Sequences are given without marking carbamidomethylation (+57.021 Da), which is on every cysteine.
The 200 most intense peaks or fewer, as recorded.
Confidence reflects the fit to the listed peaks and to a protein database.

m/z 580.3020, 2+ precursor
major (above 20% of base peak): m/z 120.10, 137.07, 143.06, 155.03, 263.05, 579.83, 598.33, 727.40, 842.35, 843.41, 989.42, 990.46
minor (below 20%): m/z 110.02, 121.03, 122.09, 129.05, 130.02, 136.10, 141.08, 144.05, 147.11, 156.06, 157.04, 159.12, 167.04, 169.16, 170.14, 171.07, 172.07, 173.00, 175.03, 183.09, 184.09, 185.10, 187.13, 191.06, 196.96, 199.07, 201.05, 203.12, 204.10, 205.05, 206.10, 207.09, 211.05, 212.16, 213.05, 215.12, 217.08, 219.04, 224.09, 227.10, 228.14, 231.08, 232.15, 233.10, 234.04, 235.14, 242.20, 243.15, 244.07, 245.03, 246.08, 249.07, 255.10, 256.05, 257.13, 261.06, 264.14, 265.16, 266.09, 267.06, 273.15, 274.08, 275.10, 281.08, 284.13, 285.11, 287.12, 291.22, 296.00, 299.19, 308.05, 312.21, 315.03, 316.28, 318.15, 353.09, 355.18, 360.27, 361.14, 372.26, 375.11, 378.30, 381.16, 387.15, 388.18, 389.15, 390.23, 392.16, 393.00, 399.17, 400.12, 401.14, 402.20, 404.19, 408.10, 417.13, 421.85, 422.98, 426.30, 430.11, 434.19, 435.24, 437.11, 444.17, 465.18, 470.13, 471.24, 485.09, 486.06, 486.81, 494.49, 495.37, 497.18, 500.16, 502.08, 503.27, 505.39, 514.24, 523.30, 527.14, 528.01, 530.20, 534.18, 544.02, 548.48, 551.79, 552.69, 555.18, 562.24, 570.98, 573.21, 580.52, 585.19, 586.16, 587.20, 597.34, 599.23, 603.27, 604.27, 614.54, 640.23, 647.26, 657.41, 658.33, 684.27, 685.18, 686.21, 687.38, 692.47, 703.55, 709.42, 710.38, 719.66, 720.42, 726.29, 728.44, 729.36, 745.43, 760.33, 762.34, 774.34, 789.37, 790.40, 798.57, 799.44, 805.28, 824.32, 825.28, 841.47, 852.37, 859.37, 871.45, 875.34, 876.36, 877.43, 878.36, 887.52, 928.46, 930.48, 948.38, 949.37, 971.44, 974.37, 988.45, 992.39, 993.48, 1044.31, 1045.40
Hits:
#1 GLFDEYGSK[+8.0142]K[+8.0142] (99%)
Modified residues: a heavy SILAC label on K9 and a heavy SILAC label on K10
Mass error: +0.2 ppm
Intensity explained: 39%
Order not fixed by the main ion series: G1-L2
Fragment annotation: imm F (120.10), imm Y (136.10), y1-H2O (137.07), a2 (143.06), y1 (155.03), b2 (171.07), y2 (291.22), b3 (318.15), y3 (378.30), y4 (435.24), y8++ (495.37), b5 (562.24), y5 (598.33), y5 isotope (599.23), y6-H2O (709.42), y6 (727.40), y6 isotope (728.44), y7 (842.35), y7 isotope (843.41), y8-H2O (971.44), b9-NH3 (988.45), y8 (989.42), y8 isotope (990.46)

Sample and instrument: Sample organism: Homo sapiens. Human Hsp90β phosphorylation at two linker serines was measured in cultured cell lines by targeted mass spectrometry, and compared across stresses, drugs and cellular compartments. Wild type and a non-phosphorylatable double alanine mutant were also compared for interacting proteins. Acquired on Orbitrap Fusion. MS2 resolution: low (0.5 m/z tolerance).